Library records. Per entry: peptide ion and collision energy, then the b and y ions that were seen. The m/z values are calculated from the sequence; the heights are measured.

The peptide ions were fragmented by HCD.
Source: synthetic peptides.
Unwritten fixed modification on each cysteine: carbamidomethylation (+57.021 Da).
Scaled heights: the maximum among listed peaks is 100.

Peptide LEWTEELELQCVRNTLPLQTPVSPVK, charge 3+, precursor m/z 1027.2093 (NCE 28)
243.134 26 = b2
343.234 18 = y3
429.213 12 = b3
430.266 15 = y4
530.261 7 = b4
533.319 13 = y10^2
626.387 26 = y6
659.304 9 = b5
727.435 12 = y7
775.457 8 = y14^2
788.346 12 = b6
901.430 10 = b7
905.006 19 = y16^2
951.457 6 = b15^2
968.578 5 = y9
969.035 21 = y17^2
1025.578 26 = y18^2
1030.473 7 = b8
1065.630 100 = y10
1090.099 33 = y19^2
1146.641 28 = y20^2
1178.714 7 = y11
1211.162 25 = y21^2
1275.683 24 = y22^2
1326.207 28 = y23^2
1419.247 17 = y24^2

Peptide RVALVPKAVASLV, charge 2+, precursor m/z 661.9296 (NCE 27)
118.086 1 = y1
231.170 5 = y2
318.202 3 = y3
327.214 2 = b3
389.239 3 = y4
418.279 8 = b8^2
440.298 11 = b4
467.813 9 = b9^2
488.308 4 = y5
503.332 8 = b10^2
539.366 100 = b5
546.848 12 = b11^2
603.390 39 = b12^2
636.419 2 = b6
764.514 7 = b7
784.493 8 = y8
835.551 6 = b8
934.620 6 = b9
1005.657 3 = b10

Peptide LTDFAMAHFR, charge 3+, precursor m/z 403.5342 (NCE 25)
175.119 13 = y1
215.139 26 = b2
230.127 8 = y3^2
265.645 7 = y4^2
322.187 26 = y2
330.166 2 = b3
331.166 24 = y5^2
366.684 48 = y6^2
440.218 70 = y7^2
459.246 48 = y3
497.732 69 = y8^2
530.283 93 = y4
548.256 71 = y9^2
661.324 100 = y5
732.361 99 = y6
879.429 26 = y7
994.456 4 = y8

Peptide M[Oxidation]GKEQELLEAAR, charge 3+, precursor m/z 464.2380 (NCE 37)
175.119 38 = y1
205.064 3 = b2
246.156 9 = y2
295.634 2 = b5^2
317.193 54 = y3
333.159 5 = b3
360.155 3 = b6^2
446.236 100 = y4
462.202 7 = b4
559.320 97 = y5
590.260 9 = b5
672.404 18 = y6
719.303 21 = b6
801.446 4 = y7
832.387 5 = b7
929.505 1 = y8
1058.548 1 = y9